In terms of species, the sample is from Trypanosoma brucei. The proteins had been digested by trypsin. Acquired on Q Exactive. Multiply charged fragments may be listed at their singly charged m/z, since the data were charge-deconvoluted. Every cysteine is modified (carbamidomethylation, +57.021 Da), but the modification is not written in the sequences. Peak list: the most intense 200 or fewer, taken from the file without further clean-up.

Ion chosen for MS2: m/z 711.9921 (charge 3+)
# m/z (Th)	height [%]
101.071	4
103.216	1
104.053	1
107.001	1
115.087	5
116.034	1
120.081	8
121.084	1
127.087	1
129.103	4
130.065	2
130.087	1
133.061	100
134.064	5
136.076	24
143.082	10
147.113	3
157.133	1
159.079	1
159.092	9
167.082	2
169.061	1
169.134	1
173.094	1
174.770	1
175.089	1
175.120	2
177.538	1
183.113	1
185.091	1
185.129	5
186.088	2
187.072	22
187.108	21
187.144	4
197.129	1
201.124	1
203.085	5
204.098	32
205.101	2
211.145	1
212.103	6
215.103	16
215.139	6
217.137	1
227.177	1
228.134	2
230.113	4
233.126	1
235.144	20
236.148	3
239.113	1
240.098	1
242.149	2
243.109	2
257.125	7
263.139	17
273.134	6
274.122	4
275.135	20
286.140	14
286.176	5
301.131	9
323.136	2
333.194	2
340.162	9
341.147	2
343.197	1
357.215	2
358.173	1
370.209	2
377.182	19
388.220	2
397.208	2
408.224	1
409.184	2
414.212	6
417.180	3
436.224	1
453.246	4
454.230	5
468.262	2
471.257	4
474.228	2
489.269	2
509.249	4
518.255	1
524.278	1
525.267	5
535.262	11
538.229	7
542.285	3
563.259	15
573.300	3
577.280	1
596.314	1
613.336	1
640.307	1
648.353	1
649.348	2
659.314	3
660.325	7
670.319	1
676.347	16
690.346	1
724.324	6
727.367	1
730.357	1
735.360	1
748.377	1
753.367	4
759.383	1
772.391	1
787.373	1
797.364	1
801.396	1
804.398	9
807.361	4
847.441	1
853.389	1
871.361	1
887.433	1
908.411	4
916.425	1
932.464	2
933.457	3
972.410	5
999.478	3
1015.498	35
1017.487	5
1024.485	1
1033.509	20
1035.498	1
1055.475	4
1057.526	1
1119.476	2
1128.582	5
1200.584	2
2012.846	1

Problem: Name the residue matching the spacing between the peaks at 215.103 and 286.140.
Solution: It works out to 71.037, which fits alanine (A) (residue mass 71.037).

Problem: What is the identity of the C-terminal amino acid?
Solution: Arginine, R.

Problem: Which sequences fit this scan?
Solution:
  DVAMAALTNQFTM[Oxidation]SVESM[Oxidation]R, 0.99

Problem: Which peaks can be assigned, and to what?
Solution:
| m/z | ion |
|---|---|
| 101.07 | imm. Q |
| 104.05 | imm. M |
| 120.08 | imm. F |
| 121.08 | imm. F 13C |
| 175.12 | y1 |
| 187.11 | a2 |
| 215.10 | b2 |
| 286.14 | b3 |
| 409.18 | y3 |
| 417.18 | b4 |
| 474.23 | y4-64 |
| 538.23 | y4 |
| 573.30 | y5-64 |
| 724.32 | y6 |
| 807.36 | y7-64 |
| 871.36 | y7 |
| 887.43 | b9 |
| 908.41 | y8-64 |
| 972.41 | y8 |
| 1015.50 | b10 |
| 1055.48 | y9-64 |
| 1119.48 | y9 |

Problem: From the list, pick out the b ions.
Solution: b2, b3, b4, b9 and b10.